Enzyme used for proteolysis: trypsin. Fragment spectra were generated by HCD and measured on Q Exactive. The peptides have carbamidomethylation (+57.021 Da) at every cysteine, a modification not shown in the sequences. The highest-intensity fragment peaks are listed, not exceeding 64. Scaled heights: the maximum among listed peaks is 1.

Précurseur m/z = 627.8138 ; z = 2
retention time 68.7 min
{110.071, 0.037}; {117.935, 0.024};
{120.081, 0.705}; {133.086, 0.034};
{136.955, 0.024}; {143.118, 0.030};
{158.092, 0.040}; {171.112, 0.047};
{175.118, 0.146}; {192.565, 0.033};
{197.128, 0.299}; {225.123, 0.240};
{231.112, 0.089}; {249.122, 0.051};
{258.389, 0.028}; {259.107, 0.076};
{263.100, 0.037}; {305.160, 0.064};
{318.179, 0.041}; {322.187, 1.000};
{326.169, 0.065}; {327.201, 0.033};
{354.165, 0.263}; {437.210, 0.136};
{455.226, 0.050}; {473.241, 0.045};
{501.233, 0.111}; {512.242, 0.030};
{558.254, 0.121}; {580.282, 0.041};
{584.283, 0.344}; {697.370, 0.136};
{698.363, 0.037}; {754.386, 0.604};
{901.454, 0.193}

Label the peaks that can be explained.
  175.118 y1
  322.187 y2
  437.210 y3
  584.283 y4
  697.370 y5
  754.386 y6
  901.454 y7
  225.123 b2
  354.165 b3
  501.233 b4
  558.254 b5
  158.092 y1-NH3
  305.160 y2-NH3
  197.128 a2
  326.169 a3
  473.241 a4
  143.118 int GL-CO
  171.112 int GL
  263.100 int FD
  318.179 int FGL
  120.081 F immonium

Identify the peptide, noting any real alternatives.
[Gln->pyro-Glu]-QLEFGLFDFR (99%)

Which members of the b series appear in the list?
b2, b3, b4 and b5.

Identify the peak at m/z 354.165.
Assignment for m/z 354.165: b3, i.e. the first 3 residues (QLE), charge 1+.

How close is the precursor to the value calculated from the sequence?
Calculation gives m/z 627.8113, hence an error of +4.0 ppm.

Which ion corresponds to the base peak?
That's y2 at m/z 322.187, in other words the last 2 residues (FR), charge 1+.